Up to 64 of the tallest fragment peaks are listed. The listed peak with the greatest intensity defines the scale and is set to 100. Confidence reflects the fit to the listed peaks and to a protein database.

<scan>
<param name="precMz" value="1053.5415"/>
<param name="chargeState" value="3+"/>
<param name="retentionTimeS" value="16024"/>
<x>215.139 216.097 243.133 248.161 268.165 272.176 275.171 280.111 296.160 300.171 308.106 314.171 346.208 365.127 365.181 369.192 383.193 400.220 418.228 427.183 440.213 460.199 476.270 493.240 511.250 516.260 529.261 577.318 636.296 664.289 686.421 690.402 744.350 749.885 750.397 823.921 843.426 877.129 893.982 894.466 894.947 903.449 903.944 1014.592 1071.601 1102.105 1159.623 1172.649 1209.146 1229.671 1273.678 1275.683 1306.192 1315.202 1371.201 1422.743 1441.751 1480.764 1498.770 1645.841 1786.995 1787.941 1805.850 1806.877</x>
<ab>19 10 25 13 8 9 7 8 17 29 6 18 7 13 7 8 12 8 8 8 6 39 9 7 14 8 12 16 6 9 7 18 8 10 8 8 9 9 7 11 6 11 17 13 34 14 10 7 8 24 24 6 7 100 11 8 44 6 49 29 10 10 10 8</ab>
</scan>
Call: ELASQPDVDGFLVGGASLKPEFVDIINAKQ at M+1, 0.90
Calculated monoisotopic mass: 3156.6343 Da
Intensity explained: 37%
Protein's organism: Homo sapiens
Stretches of unproven order: E1-L2, S4-Q5, P6-D7, G10-V13, G14-K19, P20-D24, I25-N27, K29-Q30
Peak identities:
- a2, 215.139
- internal GAS, 216.097
- b2, 243.133
- y2, 275.171
- b3-H2O, 296.160
- b3, 314.171
- y3, 346.208
- b4-H2O, 383.193
- internal LASQ, 400.220
- internal PDVD, 427.183
- internal QPDV, 440.213
- b5-H2O, 511.250
- b5, 529.261
- y6, 686.421
- y17²⁺, 893.982
- y21²⁺, 1102.105
- y22²⁺, 1159.623
- y23²⁺, 1209.146
- y11, 1273.678
- y25-H2O²⁺, 1306.192
- y25²⁺, 1315.202
- y27²⁺, 1422.743

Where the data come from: The material is from Homo sapiens. Sample details: material: cell lysate tryptic digest; method: 1D RP UHPLC-MS/MS, 360 min gradient. For these spectra the fragmentation method was HCD.